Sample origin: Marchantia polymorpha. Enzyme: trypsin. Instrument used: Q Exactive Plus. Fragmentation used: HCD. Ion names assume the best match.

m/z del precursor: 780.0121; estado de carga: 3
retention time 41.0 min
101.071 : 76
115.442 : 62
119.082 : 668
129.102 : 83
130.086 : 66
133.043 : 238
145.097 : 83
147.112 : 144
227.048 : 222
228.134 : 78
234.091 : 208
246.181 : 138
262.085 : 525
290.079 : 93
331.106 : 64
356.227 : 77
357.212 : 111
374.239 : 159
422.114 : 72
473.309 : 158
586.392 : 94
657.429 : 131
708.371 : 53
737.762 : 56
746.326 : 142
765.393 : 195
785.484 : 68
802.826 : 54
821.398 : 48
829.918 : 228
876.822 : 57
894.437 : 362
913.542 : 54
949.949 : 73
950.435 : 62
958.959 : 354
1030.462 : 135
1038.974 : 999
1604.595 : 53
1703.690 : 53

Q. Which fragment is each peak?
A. 101.071 (imm. Q); 129.102 (y1-H2O); 130.086 (y1-NH3); 133.043 (imm. C(cam)); 147.112 (y1); 228.134 (int(VQ)); 234.091 (a2); 246.181 (y2); 262.085 (b2); 290.079 (int(C[Carbamidomethyl]E)); 356.227 (y3-H2O); 357.212 (y3-NH3); 374.239 (y3); 422.114 (b3); 473.309 (y4); 586.392 (y5); 657.429 (y6); 708.371 (y12(2+)); 746.326 (y18(3+)); 765.393 (y13(2+)); 785.484 (y7); 821.398 (y14-NH3(2+)); 829.918 (y14(2+)); 876.822 (b14(2+)); 894.437 (y15(2+)); 913.542 (y8); 949.949 (y16-H2O(2+)); 958.959 (y16(2+)); 1030.462 (y17-NH3(2+)); 1038.974 (y17(2+))

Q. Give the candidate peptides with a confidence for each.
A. TC[Carbamidomethyl]C[Carbamidomethyl]EEENREGC[Carbamidomethyl]QQALVQVK
Probability: 0.99